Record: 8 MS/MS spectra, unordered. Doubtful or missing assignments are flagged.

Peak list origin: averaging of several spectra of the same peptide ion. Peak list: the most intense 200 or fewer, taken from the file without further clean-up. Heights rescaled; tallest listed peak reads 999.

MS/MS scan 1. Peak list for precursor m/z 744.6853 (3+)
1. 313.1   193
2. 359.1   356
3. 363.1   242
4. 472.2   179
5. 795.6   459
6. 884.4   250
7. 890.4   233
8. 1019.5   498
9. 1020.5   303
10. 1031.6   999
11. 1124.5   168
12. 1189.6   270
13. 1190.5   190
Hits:
- AVGDDAILNGSHVVDFTDDGSK	0.60
Annotation:
795.6	y15++
884.4	y8+
1031.6	y20++

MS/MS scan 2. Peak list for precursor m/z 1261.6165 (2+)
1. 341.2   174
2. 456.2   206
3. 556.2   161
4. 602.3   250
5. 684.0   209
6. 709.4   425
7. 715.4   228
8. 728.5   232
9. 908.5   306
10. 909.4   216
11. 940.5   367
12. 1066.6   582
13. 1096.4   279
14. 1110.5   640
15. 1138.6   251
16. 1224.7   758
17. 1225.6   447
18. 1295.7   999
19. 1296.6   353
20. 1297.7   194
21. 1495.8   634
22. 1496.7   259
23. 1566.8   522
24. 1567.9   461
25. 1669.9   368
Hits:
- AGLLEDEDIASLASAASAQGSEFAAK	0.90
Annotation:
456.2	a5+
709.4	y7+
728.5	b7+
908.5	y9+
909.4	y9+ iso1
1066.6	y11+
1096.4	b11-H2O+
1224.7	y13+
1225.6	y13+ iso1
1295.7	y14+
1296.6	y14+ iso1
1495.8	y16+
1496.7	y16+ iso1
1566.8	y17+
1567.9	y17+ iso1

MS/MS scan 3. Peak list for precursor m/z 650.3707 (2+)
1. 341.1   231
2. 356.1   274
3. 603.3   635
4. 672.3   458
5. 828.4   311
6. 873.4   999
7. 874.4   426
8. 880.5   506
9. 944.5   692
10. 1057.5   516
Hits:
- EILAGVNPM[Oxidation]LVK	0.90
Annotation:
341.1	y3-H2O+
356.1	b3+
603.3	y5+
873.4	y8+
874.4	y8+ iso1
944.5	y9+
1057.5	y10+

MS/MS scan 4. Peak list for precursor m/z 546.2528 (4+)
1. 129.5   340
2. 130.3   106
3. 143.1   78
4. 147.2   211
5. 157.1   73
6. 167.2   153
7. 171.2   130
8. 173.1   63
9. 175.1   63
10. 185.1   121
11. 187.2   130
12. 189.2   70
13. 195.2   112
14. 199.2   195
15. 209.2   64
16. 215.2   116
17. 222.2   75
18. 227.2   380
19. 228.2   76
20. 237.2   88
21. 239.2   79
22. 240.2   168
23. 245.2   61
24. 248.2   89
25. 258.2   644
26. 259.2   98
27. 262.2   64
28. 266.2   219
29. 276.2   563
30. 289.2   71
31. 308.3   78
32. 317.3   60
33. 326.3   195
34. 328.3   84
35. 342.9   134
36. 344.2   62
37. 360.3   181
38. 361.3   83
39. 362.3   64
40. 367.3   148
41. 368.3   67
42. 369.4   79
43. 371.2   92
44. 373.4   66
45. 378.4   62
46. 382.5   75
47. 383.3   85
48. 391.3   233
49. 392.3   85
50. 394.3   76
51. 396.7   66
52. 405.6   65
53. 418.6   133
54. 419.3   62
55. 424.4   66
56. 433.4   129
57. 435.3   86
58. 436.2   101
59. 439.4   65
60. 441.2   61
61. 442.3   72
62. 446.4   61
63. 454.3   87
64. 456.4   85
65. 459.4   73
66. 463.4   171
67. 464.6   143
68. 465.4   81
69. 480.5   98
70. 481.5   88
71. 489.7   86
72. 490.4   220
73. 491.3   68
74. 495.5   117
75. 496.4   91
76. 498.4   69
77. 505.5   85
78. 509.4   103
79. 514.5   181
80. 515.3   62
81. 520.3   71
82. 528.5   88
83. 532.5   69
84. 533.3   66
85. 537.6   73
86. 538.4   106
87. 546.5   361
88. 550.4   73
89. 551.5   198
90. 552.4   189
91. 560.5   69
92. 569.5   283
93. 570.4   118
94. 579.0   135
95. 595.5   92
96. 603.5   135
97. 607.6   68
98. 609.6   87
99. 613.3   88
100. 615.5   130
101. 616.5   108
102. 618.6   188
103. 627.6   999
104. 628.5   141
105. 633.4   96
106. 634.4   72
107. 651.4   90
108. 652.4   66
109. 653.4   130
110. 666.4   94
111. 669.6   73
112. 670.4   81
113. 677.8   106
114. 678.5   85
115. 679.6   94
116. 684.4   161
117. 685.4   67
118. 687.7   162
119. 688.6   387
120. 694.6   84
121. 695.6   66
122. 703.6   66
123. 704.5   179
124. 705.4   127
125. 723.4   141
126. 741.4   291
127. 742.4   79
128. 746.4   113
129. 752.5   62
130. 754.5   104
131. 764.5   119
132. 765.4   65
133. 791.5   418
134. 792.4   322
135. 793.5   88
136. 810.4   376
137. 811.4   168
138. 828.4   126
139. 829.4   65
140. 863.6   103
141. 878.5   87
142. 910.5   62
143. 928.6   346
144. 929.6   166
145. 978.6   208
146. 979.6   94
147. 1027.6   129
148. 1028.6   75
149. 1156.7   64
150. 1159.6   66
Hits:
- AGHTSDDGSTPEVHSTIVDEK	0.99
Annotation:
147.2	y1+
248.2	b3-H2O+
266.2	b3+
276.2	y2+
342.9	b7++
367.3	b4+
391.3	y3+
392.3	y3+ iso1
454.3	b5+
490.4	y4+
491.3	y4+ iso1
569.5	b12-H2O++ or b6+
603.5	y5+
627.6	y11++
666.4	b7-H2O+
684.4	b7+
685.4	b7+ iso1
704.5	y6+
723.4	b8-H2O+
741.4	b8+
742.4	b8+ iso1
791.5	y7+
810.4	b9-H2O+
811.4	b9-H2O+ iso1
828.4	b9+
829.4	b9+ iso1
910.5	y8-H2O+
928.6	y8+
929.6	y8+ iso1
1027.6	y9+ or y19++
1156.7	y10+

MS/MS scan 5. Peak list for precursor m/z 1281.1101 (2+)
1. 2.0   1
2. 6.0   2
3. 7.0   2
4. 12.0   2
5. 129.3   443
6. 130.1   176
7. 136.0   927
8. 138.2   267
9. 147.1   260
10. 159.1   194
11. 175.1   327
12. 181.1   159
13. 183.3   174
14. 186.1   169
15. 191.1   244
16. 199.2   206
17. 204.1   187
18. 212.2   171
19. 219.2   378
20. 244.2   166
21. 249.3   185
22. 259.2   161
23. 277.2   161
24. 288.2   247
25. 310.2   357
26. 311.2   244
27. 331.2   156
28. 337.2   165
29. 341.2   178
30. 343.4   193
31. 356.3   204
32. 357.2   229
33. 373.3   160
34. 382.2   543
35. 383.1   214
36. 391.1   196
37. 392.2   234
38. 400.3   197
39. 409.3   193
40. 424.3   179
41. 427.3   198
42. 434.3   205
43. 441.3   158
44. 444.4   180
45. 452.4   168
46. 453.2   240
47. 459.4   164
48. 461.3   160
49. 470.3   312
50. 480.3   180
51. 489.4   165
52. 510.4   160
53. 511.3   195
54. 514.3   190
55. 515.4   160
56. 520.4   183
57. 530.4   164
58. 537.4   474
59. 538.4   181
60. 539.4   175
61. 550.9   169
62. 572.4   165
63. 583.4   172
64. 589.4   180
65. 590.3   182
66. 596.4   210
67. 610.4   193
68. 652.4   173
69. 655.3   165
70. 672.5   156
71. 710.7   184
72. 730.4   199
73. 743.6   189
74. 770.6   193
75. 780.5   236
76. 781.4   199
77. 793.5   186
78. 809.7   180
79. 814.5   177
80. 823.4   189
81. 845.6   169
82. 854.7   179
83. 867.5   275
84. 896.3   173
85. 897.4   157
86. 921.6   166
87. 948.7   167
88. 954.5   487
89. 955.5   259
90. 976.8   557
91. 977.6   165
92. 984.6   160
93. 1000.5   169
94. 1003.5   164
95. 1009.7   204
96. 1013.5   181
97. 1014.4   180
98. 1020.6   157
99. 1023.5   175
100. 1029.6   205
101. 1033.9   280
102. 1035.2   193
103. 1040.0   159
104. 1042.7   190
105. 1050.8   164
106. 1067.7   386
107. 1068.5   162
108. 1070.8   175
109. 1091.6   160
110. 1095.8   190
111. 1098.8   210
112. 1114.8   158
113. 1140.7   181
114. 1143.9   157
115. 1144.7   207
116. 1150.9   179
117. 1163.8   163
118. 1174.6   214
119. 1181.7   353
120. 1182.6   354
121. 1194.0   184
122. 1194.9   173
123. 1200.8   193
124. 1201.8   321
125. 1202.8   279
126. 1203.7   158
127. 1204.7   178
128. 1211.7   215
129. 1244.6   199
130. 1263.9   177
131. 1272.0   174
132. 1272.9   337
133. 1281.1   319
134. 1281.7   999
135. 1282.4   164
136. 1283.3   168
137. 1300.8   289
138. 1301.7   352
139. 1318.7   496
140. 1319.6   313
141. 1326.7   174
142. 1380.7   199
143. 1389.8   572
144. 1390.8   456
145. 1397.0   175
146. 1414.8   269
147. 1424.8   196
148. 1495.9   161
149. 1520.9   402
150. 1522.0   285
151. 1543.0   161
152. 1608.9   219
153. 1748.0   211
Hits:
- AFYLDGFNLMAHNLSSGADNLYK	0.99
Annotation:
136.0	Y immonium
147.1	y1+
191.1	a2+
219.2	b2+
310.2	y2+
382.2	b3+
537.4	y4+
538.4	y4+ iso1
610.4	b5+
652.4	y5+
780.5	y7+
814.5	b7+
867.5	y8+
954.5	y9+
955.5	y9+ iso1
976.8	y18++
1023.5	b9-H2O+
1033.9	y19++
1067.7	y10+
1068.5	y10+ iso1
1144.7	a10+
1181.7	y11+
1301.7	y12-NH3+
1318.7	y12+
1319.6	y12+ iso1
1380.7	b12+
1389.8	y13+
1390.8	y13+ iso1
1520.9	y14+
1522.0	y14+ iso1
1748.0	y16+

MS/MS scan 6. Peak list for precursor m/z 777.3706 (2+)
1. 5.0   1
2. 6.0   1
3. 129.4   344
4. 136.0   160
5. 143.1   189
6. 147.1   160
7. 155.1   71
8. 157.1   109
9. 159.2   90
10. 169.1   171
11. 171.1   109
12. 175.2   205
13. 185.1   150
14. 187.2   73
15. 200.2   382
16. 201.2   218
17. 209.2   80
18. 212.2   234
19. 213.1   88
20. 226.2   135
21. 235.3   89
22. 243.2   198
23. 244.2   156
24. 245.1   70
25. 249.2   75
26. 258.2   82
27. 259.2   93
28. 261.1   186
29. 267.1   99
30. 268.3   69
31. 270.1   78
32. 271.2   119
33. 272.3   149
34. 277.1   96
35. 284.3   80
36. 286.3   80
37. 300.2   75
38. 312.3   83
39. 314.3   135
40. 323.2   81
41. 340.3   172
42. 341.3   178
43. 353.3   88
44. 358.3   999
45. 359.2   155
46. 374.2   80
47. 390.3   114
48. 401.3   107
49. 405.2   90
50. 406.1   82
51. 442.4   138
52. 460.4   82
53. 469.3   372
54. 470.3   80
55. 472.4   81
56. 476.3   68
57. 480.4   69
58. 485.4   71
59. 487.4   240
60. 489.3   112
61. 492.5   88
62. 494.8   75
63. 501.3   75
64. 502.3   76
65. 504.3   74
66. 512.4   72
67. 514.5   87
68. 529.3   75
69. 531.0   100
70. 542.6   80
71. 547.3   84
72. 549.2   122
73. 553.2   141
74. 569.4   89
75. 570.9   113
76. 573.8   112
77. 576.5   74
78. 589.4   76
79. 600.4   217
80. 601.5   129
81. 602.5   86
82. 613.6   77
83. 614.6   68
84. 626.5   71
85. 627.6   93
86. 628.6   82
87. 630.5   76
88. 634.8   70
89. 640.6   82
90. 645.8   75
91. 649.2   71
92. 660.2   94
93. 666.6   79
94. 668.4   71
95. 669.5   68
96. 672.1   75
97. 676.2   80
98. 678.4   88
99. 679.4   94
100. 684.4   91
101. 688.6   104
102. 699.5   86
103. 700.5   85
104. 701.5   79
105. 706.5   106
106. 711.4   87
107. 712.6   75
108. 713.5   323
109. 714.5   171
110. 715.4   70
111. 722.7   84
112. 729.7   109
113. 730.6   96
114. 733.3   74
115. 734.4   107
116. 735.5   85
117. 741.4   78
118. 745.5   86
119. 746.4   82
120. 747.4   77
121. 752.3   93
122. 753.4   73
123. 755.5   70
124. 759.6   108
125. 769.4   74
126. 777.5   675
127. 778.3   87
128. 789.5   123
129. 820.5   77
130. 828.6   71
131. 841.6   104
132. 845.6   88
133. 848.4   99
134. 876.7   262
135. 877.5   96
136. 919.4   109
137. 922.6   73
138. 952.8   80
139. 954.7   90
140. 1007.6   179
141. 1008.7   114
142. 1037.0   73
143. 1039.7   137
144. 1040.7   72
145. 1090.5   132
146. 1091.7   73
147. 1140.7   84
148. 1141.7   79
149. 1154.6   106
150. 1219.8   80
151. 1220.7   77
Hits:
- AAGAEM[Oxidation]MYLLEPNK	0.95
Annotation:
136.0	Y immonium
143.1	b2+
147.1	y1+
200.2	b3+
243.2	a4+ or y2-H2O+
261.1	y2+
271.2	b4+
340.3	y3-H2O+
341.3	y3-NH3+
358.3	y3+
359.2	y3+ iso1
469.3	y4-H2O+
487.4	y4+
529.3	b6-H2O+
547.3	b6+
600.4	y5+
678.4	b7+
706.5	y12++
713.5	y6+
714.5	y6+ iso1
876.7	y7+
1007.6	y8+
1008.7	y8+ iso1
1154.6	y9+

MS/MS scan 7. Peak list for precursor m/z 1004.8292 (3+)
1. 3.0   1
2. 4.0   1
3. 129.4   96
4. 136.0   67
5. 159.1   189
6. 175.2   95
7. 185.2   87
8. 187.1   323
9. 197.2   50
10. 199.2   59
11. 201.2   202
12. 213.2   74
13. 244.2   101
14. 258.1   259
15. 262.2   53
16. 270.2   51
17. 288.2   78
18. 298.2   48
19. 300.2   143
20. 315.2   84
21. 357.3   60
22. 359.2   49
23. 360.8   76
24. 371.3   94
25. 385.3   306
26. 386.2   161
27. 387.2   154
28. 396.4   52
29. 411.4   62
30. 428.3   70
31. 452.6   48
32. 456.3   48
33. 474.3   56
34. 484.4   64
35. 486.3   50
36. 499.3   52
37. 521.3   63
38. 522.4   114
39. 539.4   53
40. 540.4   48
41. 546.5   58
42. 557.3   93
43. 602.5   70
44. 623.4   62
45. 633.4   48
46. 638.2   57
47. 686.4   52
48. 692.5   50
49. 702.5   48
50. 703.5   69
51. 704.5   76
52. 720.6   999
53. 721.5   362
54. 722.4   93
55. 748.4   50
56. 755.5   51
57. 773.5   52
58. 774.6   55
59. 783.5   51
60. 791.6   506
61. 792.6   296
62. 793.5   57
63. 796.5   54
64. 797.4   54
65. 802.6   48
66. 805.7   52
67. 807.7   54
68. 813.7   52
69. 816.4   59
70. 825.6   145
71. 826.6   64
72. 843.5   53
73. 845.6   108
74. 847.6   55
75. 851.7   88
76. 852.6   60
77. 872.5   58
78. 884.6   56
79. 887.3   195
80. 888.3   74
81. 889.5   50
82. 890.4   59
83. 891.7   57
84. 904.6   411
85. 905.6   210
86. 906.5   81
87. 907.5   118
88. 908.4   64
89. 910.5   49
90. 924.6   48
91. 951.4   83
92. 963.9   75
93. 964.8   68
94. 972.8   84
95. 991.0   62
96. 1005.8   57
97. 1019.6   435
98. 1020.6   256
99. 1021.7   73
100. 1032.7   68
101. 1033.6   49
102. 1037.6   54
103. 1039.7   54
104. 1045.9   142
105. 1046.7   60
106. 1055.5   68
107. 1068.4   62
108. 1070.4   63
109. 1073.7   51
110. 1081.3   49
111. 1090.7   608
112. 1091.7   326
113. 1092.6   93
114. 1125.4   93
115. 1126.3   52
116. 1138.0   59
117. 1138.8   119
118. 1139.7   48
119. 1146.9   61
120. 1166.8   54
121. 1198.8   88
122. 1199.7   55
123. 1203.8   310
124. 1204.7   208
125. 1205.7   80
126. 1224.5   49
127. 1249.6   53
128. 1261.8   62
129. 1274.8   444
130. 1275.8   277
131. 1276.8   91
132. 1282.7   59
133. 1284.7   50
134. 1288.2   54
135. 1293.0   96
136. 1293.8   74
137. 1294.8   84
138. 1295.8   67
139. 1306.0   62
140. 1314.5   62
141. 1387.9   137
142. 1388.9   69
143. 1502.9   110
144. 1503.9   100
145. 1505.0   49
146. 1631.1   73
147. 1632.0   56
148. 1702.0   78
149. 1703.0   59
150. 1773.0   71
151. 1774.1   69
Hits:
- DAAESTM[Oxidation]NAYK[Acetyl]AAQDIALADLAPTHPIR	0.99
Annotation:
159.1	a2+
175.2	y1+
187.1	b2+
258.1	b3+
288.2	y2+
385.3	y3+
456.3	b5-H2O+
474.3	b5+
522.4	y4+
557.3	b6-H2O+
623.4	y5+
703.5	y6-NH3+
720.6	y6+
721.5	y6+ iso1
773.5	y7-H2O+
791.6	y7+
792.6	y7+ iso1
851.7	y16++
887.3	y17++
904.6	y8+
907.5	b9+
908.4	b9+ iso1
1019.6	y9+
1020.6	y9+ iso1
1070.4	b10+
1090.7	y10+
1091.7	y10+ iso1
1203.8	y11+
1204.7	y11+ iso1
1274.8	y12+
1275.8	y12+ iso1
1387.9	y13+
1388.9	y13+ iso1
1502.9	y14+
1503.9	y14+ iso1
1631.1	y15+
1632.0	y15+ iso1
1702.0	y16+
1703.0	y16+ iso1
1773.0	y17+
1774.1	y17+ iso1

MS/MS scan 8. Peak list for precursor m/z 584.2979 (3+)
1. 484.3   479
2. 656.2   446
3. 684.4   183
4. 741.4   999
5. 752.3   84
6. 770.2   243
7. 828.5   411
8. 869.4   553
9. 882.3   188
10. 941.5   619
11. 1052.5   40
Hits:
- EEHMELLQGAEVPLR	0.90
Annotation:
484.3	y4+
656.2	b5+
684.4	y6+
741.4	y7+
752.3	b6-NH3+
869.4	y8+
882.3	b7+

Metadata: In terms of species, the sample is from Zea mays. How were the ions fragmented? By HCD. Low-resolution MS/MS; allow 0.5 m/z on fragment masses.